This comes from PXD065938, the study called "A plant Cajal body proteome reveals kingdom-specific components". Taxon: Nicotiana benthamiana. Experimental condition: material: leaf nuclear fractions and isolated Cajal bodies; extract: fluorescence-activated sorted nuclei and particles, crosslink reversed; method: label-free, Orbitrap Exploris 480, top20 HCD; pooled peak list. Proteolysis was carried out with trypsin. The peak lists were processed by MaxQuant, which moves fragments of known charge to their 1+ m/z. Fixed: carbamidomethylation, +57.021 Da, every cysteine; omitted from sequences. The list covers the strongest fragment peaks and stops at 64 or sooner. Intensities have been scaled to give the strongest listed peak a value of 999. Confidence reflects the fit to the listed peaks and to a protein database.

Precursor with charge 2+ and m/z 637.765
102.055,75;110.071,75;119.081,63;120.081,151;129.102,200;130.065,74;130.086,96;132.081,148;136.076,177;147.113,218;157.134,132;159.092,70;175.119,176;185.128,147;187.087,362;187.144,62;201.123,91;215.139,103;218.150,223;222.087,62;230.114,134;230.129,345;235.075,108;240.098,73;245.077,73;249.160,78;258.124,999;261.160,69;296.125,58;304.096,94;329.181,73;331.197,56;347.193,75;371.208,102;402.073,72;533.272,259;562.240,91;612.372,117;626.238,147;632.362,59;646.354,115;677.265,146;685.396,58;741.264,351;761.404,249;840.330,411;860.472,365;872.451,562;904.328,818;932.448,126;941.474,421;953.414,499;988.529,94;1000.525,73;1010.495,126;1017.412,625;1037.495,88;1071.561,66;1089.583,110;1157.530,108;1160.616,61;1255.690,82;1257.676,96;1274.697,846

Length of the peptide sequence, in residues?
A total of 10 residues.

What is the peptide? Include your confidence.
#1 AWLYDCM[+15.9949]GSR (confidence 99%)

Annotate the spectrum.
imm Y = 136.076; imm W = 159.092; y1 = 175.119; a2 = 230.129; b2 = 258.124; b3 = 371.208; y5-CH4SO = 562.240; y5 = 626.238; y6-CH4SO = 677.265; y6 = 741.264; y7-CH4SO = 840.330; y7 = 904.328; y8-CH4SO = 953.414; y8 = 1017.412

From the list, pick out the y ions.
y1, y5, y6, y7 and y8.

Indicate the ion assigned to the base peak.
Assignment for m/z 258.124: b2, i.e. the first 2 residues (AW), charge 1+.